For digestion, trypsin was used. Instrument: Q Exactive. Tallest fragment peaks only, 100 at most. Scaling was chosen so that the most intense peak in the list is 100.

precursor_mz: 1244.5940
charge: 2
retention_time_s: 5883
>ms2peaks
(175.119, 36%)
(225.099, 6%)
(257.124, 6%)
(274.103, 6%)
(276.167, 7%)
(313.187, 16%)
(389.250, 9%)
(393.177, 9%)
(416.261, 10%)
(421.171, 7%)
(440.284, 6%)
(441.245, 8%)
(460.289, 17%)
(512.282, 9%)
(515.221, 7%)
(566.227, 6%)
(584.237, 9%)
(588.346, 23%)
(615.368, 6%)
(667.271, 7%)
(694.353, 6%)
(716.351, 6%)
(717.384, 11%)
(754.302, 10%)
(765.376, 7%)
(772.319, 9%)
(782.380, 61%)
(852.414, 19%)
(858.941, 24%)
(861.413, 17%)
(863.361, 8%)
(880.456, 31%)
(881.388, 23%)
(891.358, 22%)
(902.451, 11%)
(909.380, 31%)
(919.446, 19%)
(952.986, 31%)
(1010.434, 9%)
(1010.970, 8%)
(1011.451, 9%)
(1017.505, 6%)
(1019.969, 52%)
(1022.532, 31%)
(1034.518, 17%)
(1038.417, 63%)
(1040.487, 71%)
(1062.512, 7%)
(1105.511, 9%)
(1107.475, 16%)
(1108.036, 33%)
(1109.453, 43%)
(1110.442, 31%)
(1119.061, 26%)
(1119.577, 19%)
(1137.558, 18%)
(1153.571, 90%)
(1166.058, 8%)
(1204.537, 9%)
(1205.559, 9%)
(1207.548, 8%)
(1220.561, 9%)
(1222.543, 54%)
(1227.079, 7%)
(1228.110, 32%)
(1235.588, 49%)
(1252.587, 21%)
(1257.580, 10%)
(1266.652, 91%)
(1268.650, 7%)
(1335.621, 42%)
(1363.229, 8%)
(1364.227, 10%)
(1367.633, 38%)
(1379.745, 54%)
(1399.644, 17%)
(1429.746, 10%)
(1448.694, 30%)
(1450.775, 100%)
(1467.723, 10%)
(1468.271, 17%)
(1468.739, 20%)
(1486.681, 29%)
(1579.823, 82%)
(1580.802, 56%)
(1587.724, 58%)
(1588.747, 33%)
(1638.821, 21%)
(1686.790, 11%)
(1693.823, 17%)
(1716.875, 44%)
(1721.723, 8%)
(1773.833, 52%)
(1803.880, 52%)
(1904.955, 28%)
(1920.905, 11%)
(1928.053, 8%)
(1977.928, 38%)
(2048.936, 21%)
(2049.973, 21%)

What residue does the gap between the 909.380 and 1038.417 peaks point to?
With a residue mass of 129.043, glutamate (E) matches the gap of 129.037.

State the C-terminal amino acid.
Arginine, i.e. R.

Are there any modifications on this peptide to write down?
Modified: yes (carbamidomethylation on C14).

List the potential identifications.
1. GTDFYTSHEALLLC[Carbamidomethyl]YEQALTR (very high, 99%)

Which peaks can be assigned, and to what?
  175.119 y_1
  225.099 internal SH
  274.103 b_3
  276.167 y_2
  313.187 internal QAL
  389.250 y_3
  393.177 a_4
  421.171 b_4
  460.289 y_4
  566.227 b_5-H2O
  584.237 b_5
  588.346 y_5
  667.271 b_6-H2O
  717.384 y_6
  754.302 b_7-H2O
  772.319 b_7
  858.941 y_14(2+)
  880.456 y_7
  891.358 b_8-H2O
  902.451 y_15(2+)
  909.380 b_8
  952.986 y_16(2+)
  1034.518 y_17(2+)
  1038.417 b_9
  1040.487 y_8
  1108.036 y_18(2+)
  1109.453 b_10
  1153.571 y_9
  1204.537 b_11-H2O
  1222.543 b_11
  1235.588 prec-H2O(2+)
  1266.652 y_10
  1335.621 b_12
  1379.745 y_11
  1448.694 b_13
  1450.775 y_12
  1579.823 y_13
  1716.875 y_14
  1803.880 y_15
  1904.955 y_16
  2049.973 y_17-H2O